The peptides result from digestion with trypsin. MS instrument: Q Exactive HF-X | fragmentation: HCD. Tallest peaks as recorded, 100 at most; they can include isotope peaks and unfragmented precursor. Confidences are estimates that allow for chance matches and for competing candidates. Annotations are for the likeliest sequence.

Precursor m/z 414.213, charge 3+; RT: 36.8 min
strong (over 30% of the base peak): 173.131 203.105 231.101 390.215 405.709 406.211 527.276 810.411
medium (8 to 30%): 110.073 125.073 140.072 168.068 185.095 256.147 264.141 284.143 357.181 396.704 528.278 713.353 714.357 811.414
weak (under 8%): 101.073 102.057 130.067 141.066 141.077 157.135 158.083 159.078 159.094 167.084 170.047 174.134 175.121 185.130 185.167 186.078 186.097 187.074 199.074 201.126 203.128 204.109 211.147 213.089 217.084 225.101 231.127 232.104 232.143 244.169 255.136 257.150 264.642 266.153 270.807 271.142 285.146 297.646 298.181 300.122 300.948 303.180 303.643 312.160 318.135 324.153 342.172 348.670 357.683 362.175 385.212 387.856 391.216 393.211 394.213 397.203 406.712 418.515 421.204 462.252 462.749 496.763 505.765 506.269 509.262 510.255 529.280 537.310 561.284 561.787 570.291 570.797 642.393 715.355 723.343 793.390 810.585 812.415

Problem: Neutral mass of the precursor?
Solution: A neutral mass of 1239.617 Da follows from (m/z − 1.00728) × 3.

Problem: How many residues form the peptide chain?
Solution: It contains 11 residues.

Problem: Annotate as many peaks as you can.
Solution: y1 at 175.121; y2 at 232.143; y3 at 303.180; y4 at 390.215; y5 at 527.276; y5²⁺ at 264.141; y6 at 713.353; y6²⁺ at 357.181; y7 at 810.411; y7²⁺ at 405.709; y8²⁺ at 462.252; y9²⁺ at 505.765; y10²⁺ at 570.291; b2 at 231.101; b3 at 318.135; y5-H2O at 509.262; y5-H2O²⁺ at 255.136; y6-NH3²⁺ at 348.670; y7-NH3 at 793.390; y7-H2O²⁺ at 396.704; y9-H2O²⁺ at 496.763; y10-H2O²⁺ at 561.284; b2-H2O at 213.089; b3-H2O at 300.122; a2 at 203.105; internal SA-H2O at 141.066; internal SA at 159.078; internal SL-CO at 173.131; internal ES-H2O at 199.074; internal SL at 201.126; internal LP at 211.147; internal ES at 217.084; internal HS at 225.101; internal PW-CO at 256.147; internal PW at 284.143; internal SLP at 298.181; internal PWH at 421.204; E immonium at 102.057; H immonium at 110.073; W immonium at 159.094; internal SL-CO M+1 at 174.134; a2 M+1 at 204.109; b2 M+1 at 232.104; internal PW-CO M+1 at 257.150; y5²⁺ M+1 at 264.642; internal PW M+1 at 285.146; y6²⁺ M+1 at 357.683; y4 M+1 at 391.216; y7-H2O²⁺ M+1 at 397.203; y7²⁺ M+1 at 406.211; y7²⁺ M+2 at 406.712; y8²⁺ M+1 at 462.749; y9²⁺ M+1 at 506.269; y5 M+1 at 528.278; y5 M+2 at 529.280; y10-H2O²⁺ M+1 at 561.787; y10²⁺ M+1 at 570.797; y6 M+1 at 714.357; y6 M+2 at 715.355; y7 M+1 at 811.414; y7 M+2 at 812.415

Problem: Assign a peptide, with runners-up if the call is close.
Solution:
#1 TESLPWHSAGR (high, 99%)